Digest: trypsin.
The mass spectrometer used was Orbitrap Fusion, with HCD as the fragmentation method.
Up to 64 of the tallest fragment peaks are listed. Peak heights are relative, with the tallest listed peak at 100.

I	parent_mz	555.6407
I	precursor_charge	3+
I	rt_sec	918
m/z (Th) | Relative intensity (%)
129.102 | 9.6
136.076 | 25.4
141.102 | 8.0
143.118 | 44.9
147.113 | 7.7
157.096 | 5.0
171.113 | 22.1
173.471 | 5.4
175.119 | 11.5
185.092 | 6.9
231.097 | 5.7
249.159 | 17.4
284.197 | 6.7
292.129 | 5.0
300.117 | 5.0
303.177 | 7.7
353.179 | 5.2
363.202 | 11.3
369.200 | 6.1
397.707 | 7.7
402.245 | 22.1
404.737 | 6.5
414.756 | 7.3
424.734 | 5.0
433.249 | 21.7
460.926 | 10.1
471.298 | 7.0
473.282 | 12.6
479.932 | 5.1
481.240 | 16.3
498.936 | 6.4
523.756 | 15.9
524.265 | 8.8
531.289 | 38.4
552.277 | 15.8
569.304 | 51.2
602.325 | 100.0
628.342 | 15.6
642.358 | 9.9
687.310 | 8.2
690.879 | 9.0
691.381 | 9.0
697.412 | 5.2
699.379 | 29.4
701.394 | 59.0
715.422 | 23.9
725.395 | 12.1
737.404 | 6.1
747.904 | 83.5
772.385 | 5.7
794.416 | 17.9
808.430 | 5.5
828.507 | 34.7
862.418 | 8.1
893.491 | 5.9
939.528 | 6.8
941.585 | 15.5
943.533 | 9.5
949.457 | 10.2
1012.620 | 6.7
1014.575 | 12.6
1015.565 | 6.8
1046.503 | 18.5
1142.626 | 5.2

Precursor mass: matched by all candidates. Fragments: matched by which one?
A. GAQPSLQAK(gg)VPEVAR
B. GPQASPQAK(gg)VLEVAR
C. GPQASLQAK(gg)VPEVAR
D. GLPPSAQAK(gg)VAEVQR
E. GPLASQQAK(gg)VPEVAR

Result: D, GLPPSAQAK(gg)VAEVQR. Count the b and y ions that match: 1 for A, 1 for B, 1 for C, 12 for D and 2 for E.

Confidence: confident
Peak assignments: 602.325 is y5, 747.904 is y13(2+), 701.394 is y6, 143.118 is a2, 531.289 is y4, 699.379 is y12(2+), 171.113 is b2, 402.245 is y3, 481.240 is internal PPSAQ, 552.277 is internal PPSAQA, 1014.575 is y8, 175.119 is y1, 943.533 is y7, 303.177 is y2, 185.092 is internal PS, 498.936 is y13(3+), 1142.626 is y9, 353.179 is internal PPSA, 157.096 is internal PS-CO